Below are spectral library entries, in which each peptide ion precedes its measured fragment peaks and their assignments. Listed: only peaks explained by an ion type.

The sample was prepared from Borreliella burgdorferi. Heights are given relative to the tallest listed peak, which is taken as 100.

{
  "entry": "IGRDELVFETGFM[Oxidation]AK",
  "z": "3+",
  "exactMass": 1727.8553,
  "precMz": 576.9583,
  "productMz": [102.0549, 120.0808, 129.1022, 130.0862, 147.1128, 201.1233, 218.1500, 249.1234, 277.1186, 365.1860, 505.2779, 512.2546, 569.2761, 571.2846, 606.3256, 656.3736, 670.3256, 684.3682, 735.3690, 755.4421, 781.3560, 783.4368, 799.3666, 882.4360, 902.5103, 930.5059, 946.4360, 1059.5474],
  "i": [9, 91, 30, 10, 15, 24, 10, 13, 15, 11, 17, 10, 32, 43, 26, 12, 50, 85, 16, 39, 13, 100, 27, 22, 10, 26, 33, 10],
  "annotation": ["immonium E", "immonium F", "y1-H2O", "y1-NH3", "y1", "y2-NH3", "y2", "int(FE-CO)", "int(FE)", "y3", "y5-CH4SO", "y4", "y5", "b5", "y6-CH4SO", "a6", "y6", "b6", "y7-CH4SO", "a7", "y7-H2O", "b7", "y7", "y8-CH4SO", "a8", "b8", "y8", "b9"]
}
ID confidence: 0.99